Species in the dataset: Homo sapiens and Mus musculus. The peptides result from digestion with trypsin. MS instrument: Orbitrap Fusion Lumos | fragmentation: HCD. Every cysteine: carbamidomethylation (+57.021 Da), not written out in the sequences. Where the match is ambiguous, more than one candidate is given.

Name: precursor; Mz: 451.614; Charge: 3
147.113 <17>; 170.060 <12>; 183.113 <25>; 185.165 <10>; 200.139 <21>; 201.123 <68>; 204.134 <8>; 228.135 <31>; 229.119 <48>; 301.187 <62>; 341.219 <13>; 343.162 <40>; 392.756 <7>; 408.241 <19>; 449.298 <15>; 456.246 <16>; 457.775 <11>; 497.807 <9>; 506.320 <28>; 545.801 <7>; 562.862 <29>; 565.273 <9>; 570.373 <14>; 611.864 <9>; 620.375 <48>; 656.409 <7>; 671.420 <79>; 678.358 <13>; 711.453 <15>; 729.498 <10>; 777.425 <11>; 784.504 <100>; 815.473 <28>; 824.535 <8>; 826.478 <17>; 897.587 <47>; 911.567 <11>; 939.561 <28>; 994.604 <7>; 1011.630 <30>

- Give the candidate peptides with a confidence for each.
  IDLNLLTRIPGK
Est. probability: 0.99

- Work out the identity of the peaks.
  147.113 = y1 | 204.134 = y2 | 301.187 = y3 | 570.373 = y5 | 671.420 = y6 | 784.504 = y7 | 392.756 = y7++ | 897.587 = y8 | 449.298 = y8++ | 1011.630 = y9 | 506.320 = y9++ | 562.862 = y10++ | 620.375 = y11++ | 229.119 = b2 | 456.246 = b4 | 939.561 = b8 | 994.604 = y9-NH3 | 497.807 = y9-NH3++ | 611.864 = y11-NH3++ | 201.123 = a2 | 911.567 = a8 | 200.139 = int. LN-CO | 228.135 = int. LN | 341.219 = int. LNL | 343.162 = int. DLN

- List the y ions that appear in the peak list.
  y1, y2, y3, y5, y6, y7, y8, y9, y10 and y11.

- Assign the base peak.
  The signal at m/z 784.504 is annotated y7: the last 7 residues (LTRIPGK), charge 1+.